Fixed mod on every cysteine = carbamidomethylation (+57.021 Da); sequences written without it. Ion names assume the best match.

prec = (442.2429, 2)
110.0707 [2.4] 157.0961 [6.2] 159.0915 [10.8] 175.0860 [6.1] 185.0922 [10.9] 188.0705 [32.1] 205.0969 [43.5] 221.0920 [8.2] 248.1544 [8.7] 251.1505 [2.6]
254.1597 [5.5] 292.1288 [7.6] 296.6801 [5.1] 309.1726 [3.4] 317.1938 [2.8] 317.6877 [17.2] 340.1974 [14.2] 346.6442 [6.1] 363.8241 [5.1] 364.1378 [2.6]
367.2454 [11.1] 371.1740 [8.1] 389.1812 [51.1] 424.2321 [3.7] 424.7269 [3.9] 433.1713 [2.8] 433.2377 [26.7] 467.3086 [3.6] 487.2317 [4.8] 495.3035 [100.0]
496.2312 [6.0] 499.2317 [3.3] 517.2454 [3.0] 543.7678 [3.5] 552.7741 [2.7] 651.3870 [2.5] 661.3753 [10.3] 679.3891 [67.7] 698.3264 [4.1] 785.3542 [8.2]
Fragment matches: PS-CO internal at 157.0961; imm. W at 159.0915; PS internal at 185.0922; y(1) at 205.0969; b(4) 2+ at 248.1544; b(2) at 254.1597; y(2) at 292.1288; b(5) 2+ at 296.6801; b(6) 2+ at 340.1974; b(3) at 367.2454; y(3)-H2O at 371.1740; y(3) at 389.1812; parent-H2O 2+ at 433.2377; a(4) at 467.3086; b(4) at 495.3035; y(4)-H2O at 499.2317; y(4) at 517.2454; b(6)-H2O at 661.3753; b(6) at 679.3891
Candidate sequences:
#1 RPIQPSW (confidence 99%)
Theoretical neutral mass: 882.4712 Da
Precursor mass error: +0.1 ppm
Explained intensity: 75%
Bond coverage: 5 of 6
Neutral mass: 882.471 Da
Residues the ladder does not order: R1-P2

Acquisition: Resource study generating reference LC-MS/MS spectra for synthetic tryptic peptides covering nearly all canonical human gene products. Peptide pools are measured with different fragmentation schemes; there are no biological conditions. Conditions of this sample: run type: standard. Note that fragmentation was by HCD. No biological sample was used; the peptides were synthesised.